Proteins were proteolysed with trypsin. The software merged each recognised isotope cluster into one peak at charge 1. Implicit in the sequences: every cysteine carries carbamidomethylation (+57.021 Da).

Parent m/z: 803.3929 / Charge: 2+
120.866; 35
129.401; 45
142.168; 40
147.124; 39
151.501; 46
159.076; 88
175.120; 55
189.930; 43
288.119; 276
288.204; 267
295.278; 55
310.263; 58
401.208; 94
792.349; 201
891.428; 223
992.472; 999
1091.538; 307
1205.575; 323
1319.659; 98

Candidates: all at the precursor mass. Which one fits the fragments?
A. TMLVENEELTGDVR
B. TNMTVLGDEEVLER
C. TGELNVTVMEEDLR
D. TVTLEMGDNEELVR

Choose C, TGELNVTVMEEDLR.

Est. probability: 0.99
Peak identities:
159.076 b2
175.120 y1
288.119 b3
288.204 y2
401.208 b4
792.349 y6
891.428 y7
992.472 y8
1091.538 y9
1205.575 y10